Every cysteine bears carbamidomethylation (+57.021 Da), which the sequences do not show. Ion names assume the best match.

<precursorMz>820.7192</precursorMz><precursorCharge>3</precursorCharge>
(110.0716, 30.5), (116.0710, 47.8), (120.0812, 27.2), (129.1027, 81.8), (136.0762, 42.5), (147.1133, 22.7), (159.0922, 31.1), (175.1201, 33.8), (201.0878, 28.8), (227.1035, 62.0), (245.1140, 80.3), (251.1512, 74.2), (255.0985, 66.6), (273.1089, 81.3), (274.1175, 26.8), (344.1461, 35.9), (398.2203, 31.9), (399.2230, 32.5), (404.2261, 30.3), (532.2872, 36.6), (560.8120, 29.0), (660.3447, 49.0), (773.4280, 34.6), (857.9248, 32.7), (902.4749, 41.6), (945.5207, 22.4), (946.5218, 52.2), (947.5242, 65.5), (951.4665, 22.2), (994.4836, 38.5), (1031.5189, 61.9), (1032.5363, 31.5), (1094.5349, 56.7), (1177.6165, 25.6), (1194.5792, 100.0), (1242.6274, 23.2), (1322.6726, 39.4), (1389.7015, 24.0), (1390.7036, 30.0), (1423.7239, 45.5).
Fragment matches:
| m/z | ion |
|---|---|
| 116.0710 | a1 |
| 136.0762 | imm. Y |
| 159.0922 | imm. W |
| 175.1201 | y1 |
| 201.0878 | internal-EA |
| 245.1140 | a2 |
| 255.0985 | b2-H2O |
| 273.1089 | b2 |
| 274.1175 | internal-SW |
| 344.1461 | b3 |
| 404.2261 | y4 |
| 532.2872 | y5 |
| 660.3447 | y6 |
| 773.4280 | y7 |
| 857.9248 | y14^2 |
| 902.4749 | y8 |
| 994.4836 | y16^2 |
| 1031.5189 | y9 |
| 1194.5792 | y10 |
| 1322.6726 | y11 |
| 1423.7239 | y12 |
Interpretation: [Acetyl]-TEAESWYQTKYEELQQTAGR (fairly confident, 85%)
Mods: acetylation on the N-terminus
Error: +4.7 ppm
Cleavages seen: 14 of 19
From protein: Keratin, type II cytoskeletal 5 (KRT5, P13647)
Residues: 355-374
Neutral mass: 2459.136 Da

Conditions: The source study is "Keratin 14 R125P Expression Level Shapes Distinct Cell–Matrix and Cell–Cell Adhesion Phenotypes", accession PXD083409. The sample originates from Homo sapiens. Sample conditions: material: integrin adhesion complexes from keratinocytes; time: 72 h culture; extract: DTBP-crosslinked integrin adhesion complex isolation, in-gel trypsin digestion. The enzyme used for digestion was trypsin. Acquisition was done on Q Exactive HF.